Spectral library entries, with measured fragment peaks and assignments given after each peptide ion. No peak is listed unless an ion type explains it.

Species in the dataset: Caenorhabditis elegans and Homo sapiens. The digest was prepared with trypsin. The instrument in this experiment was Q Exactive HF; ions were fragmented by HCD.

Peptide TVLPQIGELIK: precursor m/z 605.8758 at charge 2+
84.0451 [57] imm. E-H2O
84.0813 [87] imm. K-NH3
86.0970 [591] imm. L/I
101.0714 [115] imm. Q
129.1025 [180] y(1)-H2O
130.0864 [132] y(1)-NH3
147.1126 [301] y(1)
173.1286 [929] a(2)
201.1235 [999] b(2)
226.1186 [291] int PQ
243.1339 [70] int EL
260.1967 [201] y(2)
300.1553 [76] int IGE
339.2019 [114] int LPQ
373.2802 [106] y(3)
413.2417 [76] int IGEL
440.7591 [69] y(8)-NH3^2+
449.2730 [413] y(8)^2+
525.2645 [92] int PQIGE
559.3441 [135] y(5)
638.3513 [140] int PQIGEL
672.4300 [190] y(6)
800.4836 [85] y(7)
897.5425 [421] y(8)
1010.6277 [95] y(9)
Match confidence: 99%

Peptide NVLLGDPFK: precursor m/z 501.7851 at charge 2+
70.0659 [267] imm. P
72.0815 [274] imm. V
84.0814 [89] imm. K-NH3
86.0971 [677] imm. L/I
87.0559 [37] a(1)
88.0399 [108] imm. D
120.0810 [200] imm. F
129.1026 [133] y(1)-H2O
130.0867 [100] y(1)-NH3
147.1128 [206] y(1)
186.1238 [999] a(2)
199.1808 [85] int LL-CO
214.1188 [350] b(2)
217.1336 [134] int PF-CO
227.1761 [50] int LL
245.1286 [110] int PF
270.1086 [28] int GDP
286.1391 [30] int LGD
294.1803 [76] y(2)
327.2028 [77] b(3)
373.2243 [33] y(3)-H2O
391.2339 [559] y(3)
506.2583 [24] y(4)
563.2839 [109] y(5)
676.3682 [146] y(6)
789.4489 [208] y(7)
Match confidence: 99%

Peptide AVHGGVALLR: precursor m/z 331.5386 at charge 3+
72.0814 [315] imm. V
86.0970 [999] imm. L/I
110.0717 [334] imm. H
112.0870 [38] imm. R-NH3
143.1177 [63] a(2)
157.1332 [213] int AL-CO
158.0929 [95] y(1)-NH3
175.1190 [745] y(1)
185.1286 [110] int AL
195.0878 [100] int HG
199.1799 [104] int LL-CO
201.1470 [47] y(3)^2+
227.1752 [52] int LL
237.1338 [54] int VH
252.1086 [124] int HGG
271.1765 [141] y(2)-NH3
288.2027 [847] y(2)
290.1601 [48] b(3)-H2O
308.1711 [141] b(3)
351.1767 [132] int VHGG
365.1934 [38] b(4)
394.2194 [62] a(5)
401.2864 [504] y(3)
422.2123 [319] b(5)
472.3245 [327] y(4)
521.2835 [230] b(6)
592.3190 [74] b(7)
Match confidence: 99%

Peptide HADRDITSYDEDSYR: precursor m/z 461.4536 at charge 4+
136.0758 [999] imm. Y
158.0918 [106] y(1)-NH3
175.1191 [530] y(1)
181.1095 [75] a(2)
209.1038 [85] b(2)
298.1333 [302] b(5)^2+
338.1821 [322] y(2)
354.6750 [73] b(6)^2+
396.1938 [158] b(7)-H2O^2+
405.1993 [220] b(7)^2+
425.2144 [453] y(3)
439.7095 [305] b(8)-H2O^2+
448.7153 [300] b(8)^2+
540.2419 [362] y(4)
587.7605 [242] b(10)^2+
651.2739 [98] y(5)-H2O
669.2870 [111] y(5)
Match confidence: 99%

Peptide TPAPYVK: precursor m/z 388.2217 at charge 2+
70.0658 [909] imm. P
72.0815 [456] imm. V
74.0607 [660] a(1)
84.0814 [379] imm. K-NH3
129.1024 [600] y(1)-H2O
130.0865 [439] y(1)-NH3
136.0760 [152] imm. Y
141.1024 [647] int PA-CO
147.1129 [730] y(1)
169.0971 [576] int PA
171.1130 [463] a(2)
181.0968 [58] b(2)-H2O
199.1082 [294] b(2)
233.1285 [179] int PY-CO
242.1491 [54] a(3)
246.1814 [341] y(2)
252.1348 [63] b(3)-H2O
253.6514 [121] y(4)^2+
261.1237 [521] int PY
266.1499 [54] int PAP
270.1452 [76] b(3)
332.1597 [167] int APY
337.6969 [732] y(6)^2+
360.1917 [310] int PYV
409.2446 [127] y(3)
429.2117 [95] int PAPY
431.2276 [92] int APYV
506.2974 [999] y(4)
528.2814 [56] int PAPYV
577.3340 [349] y(5)
674.3841 [160] y(6)
Match confidence: 99%

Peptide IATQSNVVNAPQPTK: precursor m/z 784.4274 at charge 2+
129.1021 [306] y(1)-H2O
130.0861 [216] y(1)-NH3
147.1128 [395] y(1)
157.1337 [203] a(2)
173.0923 [90] int AT
185.1283 [429] b(2)
198.0887 [69] int QS-H2O
202.0824 [77] int SN
212.1031 [106] int TQ-H2O
216.0983 [124] int QS
226.1185 [200] int PQ
230.1132 [378] int TQ
248.1616 [93] y(2)
268.1660 [78] b(3)-H2O
286.1763 [91] b(3)
301.1518 [121] int ATQ
317.1475 [85] int TQS
327.2037 [86] y(3)-H2O
345.2130 [999] y(3)
570.3268 [677] y(5)
641.3665 [286] y(6)
714.3802 [86] b(7)
755.4058 [360] y(7)
854.4740 [638] y(8)
953.5314 [181] y(9)
1067.5819 [255] y(10)
1154.6145 [535] y(11)
Match confidence: 99%